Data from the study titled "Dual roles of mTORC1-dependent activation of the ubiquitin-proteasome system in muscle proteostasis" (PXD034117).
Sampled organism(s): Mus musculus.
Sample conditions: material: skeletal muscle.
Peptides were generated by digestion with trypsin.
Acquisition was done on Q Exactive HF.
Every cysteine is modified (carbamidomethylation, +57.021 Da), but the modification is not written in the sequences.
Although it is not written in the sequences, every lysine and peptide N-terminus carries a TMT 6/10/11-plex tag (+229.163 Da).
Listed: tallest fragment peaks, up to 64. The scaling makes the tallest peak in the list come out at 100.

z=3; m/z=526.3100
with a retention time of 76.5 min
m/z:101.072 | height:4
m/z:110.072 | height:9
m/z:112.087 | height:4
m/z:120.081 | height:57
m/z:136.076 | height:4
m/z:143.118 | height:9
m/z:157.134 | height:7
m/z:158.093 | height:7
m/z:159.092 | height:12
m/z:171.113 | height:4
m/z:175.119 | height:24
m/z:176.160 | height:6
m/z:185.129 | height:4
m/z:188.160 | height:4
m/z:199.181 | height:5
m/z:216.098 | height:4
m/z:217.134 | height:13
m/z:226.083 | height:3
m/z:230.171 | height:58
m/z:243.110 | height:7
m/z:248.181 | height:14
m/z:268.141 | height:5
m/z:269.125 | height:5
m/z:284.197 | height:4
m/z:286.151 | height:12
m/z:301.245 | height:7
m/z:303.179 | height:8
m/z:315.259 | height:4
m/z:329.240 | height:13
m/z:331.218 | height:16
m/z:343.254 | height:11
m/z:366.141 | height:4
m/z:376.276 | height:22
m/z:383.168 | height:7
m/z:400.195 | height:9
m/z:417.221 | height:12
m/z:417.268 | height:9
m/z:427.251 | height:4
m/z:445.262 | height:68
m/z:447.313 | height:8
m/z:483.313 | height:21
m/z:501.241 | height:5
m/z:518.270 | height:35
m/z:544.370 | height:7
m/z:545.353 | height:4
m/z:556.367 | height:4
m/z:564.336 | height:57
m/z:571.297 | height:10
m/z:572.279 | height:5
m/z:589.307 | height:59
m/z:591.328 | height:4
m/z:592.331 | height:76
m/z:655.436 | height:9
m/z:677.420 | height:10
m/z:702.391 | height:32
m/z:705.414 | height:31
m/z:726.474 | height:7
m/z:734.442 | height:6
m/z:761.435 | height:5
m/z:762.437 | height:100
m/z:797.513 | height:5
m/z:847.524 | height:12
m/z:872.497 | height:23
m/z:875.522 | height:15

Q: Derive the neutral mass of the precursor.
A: The m/z less the proton mass (1.00728), all multiplied by 3, is 1575.908 Da.

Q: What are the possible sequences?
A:
1. TNFLGLLATNQR (prob. 90%)

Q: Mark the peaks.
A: 175.119 y1 | 303.179 y2 | 417.221 y3 | 518.270 y4 | 589.307 y5 | 702.391 y6 | 872.497 y8 | 331.218 b1 | 445.262 b2 | 592.331 b3 | 705.414 b4 | 762.437 b5 | 875.522 b6 | 158.093 y1-17 | 286.151 y2-17 | 400.195 y3-17 | 501.241 y4-17 | 571.297 y5-18 | 572.279 y5-17 | 427.251 b2-18 | 417.268 a2 | 564.336 a3 | 677.420 a4 | 734.442 a5 | 847.524 a6 | 143.118 LG-28 internal | 157.134 LA-28 internal | 171.113 LG internal | 185.129 LA internal | 216.098 TN internal | 243.110 NQ internal | 284.197 LGL internal | 101.072 Q immonium | 112.087 R-17 immonium | 120.081 F immonium | 230.171 tag ion

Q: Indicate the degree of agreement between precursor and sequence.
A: The calculated m/z equals 526.3051; accordingly, the error equals +9.2 ppm.

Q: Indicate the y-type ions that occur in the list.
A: y1, y2, y3, y4, y5, y6 and y8.

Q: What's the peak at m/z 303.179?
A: For m/z 303.179, the assignment is y2: the last 2 residues (QR), charge 1+.